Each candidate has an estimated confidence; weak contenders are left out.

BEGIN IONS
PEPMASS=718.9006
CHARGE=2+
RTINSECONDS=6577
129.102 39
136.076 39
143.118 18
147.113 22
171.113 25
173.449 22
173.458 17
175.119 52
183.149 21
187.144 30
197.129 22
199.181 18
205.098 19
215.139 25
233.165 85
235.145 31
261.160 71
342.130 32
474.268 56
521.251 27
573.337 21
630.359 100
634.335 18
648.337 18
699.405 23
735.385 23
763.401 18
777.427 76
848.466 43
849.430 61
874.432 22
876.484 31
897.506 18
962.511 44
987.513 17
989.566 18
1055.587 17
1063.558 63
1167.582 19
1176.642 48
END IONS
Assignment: IFLTLNTIMTNR (prob. 99%)
Elemental formula: C64H109N17O18S
Mass error: +0.6 ppm
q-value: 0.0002
From protein: Peptidase, U32 family (HMPREF0397_1788, D5RF03)
Position in protein: 59-70
Neutral mass: 1435.787 Da
Residues the ladder does not order: I1-F2, M9-N11
Peak assignments: 233.165 a2, 261.160 b2, 1063.558 y9, 849.430 y7, 175.119 y1, 1176.642 y10, 962.511 y8, 521.251 y4, 735.385 y6, 634.335 y5

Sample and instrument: Taxonomy: Fusobacterium nucleatum subsp. nucleatum ATCC 23726. Sample conditions: strain: ATCC 23726; material: cells; genome: NZ_CP028109.1. The proteins had been digested by trypsin. Measured on Orbitrap Fusion (HCD).